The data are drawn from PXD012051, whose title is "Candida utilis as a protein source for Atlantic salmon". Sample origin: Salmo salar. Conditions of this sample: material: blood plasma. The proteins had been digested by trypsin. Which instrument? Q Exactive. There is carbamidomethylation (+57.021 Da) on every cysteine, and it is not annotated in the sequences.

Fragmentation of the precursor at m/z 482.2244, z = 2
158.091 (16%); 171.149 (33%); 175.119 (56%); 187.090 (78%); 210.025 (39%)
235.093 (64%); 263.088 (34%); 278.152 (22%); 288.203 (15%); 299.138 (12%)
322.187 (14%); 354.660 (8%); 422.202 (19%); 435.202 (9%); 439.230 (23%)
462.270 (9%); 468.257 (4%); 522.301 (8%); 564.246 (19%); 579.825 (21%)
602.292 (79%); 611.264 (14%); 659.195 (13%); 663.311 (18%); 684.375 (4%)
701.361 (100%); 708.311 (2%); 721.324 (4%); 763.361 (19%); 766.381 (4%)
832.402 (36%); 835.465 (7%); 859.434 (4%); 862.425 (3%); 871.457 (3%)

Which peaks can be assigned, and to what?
{"y1": 175.119, "y3": 439.230, "y4": 602.292, "y5": 701.361, "y6": 832.402, "b2": 263.088, "y1-17": 158.091, "y3-17": 422.202, "a2": 235.093}

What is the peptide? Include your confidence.
MMVYYTR 0.99

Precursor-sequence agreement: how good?
The error is -1.2 ppm relative to the theoretical m/z of 482.2250.